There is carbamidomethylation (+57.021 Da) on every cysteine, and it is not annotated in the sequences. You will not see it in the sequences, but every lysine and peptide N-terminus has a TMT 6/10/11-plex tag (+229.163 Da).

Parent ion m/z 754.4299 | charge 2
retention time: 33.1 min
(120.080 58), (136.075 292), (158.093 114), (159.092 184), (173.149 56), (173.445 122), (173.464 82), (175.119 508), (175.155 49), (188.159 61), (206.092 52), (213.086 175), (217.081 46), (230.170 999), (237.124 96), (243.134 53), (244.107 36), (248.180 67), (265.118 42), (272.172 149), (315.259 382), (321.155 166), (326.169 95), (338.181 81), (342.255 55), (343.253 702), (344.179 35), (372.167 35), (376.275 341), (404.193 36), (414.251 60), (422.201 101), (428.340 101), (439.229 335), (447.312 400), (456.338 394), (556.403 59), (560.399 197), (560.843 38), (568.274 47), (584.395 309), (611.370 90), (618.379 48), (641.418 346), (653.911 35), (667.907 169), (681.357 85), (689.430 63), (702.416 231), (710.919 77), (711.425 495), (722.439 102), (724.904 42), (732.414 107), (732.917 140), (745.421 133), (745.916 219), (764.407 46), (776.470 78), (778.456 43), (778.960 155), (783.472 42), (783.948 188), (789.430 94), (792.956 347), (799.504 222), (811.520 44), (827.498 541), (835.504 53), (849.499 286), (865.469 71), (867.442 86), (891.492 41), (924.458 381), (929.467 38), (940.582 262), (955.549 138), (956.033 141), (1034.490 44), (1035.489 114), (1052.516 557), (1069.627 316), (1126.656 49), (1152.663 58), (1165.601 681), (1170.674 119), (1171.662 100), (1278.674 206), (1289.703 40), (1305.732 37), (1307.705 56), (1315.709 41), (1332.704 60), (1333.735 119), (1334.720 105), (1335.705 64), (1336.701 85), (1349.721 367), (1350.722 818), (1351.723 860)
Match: LIQGWIETYR [firm, 99%]
Mods: only the fixed ones
Elemental formula: C68[13C]4H111N16[15N]O18
Share of listed intensity explained: 53%
Neutral mass: 1506.845 Da
Order taken from the database: none
Fragment ions: 230.17 tag ion, 343.25 b1+, 1165.60 y9+, 1052.52 y8+, 827.50 b5+, 175.12 y1+, 456.34 b2+, 315.26 a1+, 924.46 y7+, 641.42 b4+, 439.23 y3+, 1069.63 b7+, 584.40 b3+, 136.08 imm Y, 940.58 b6+, 799.50 a5+, 745.92 prec-NH3++, 159.09 imm W, 321.16 y2-NH3+, 745.42 prec-H2O++, 1170.67 b8+, 1333.74 b9+, 158.09 y1-NH3+, 1035.49 y8-NH3+, 428.34 a2+, 422.20 y3-NH3+, 237.12 int. TY-CO, 326.17 int. IET-H2O, 867.44 y6+, 681.36 y5+, 338.18 y2+, 556.40 a3+, 1152.66 b8-H2O+, 243.13 int. IE, 568.27 y4+, 265.12 int. TY, 244.11 int. GW, 372.17 int. QGW, 344.18 int. IET

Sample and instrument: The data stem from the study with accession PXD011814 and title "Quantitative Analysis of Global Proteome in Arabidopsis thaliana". The sample was taken from Arabidopsis thaliana. Sample details: material: seedling. Enzyme used for proteolysis: trypsin. Fragmentation: HCD; instrument: Q Exactive.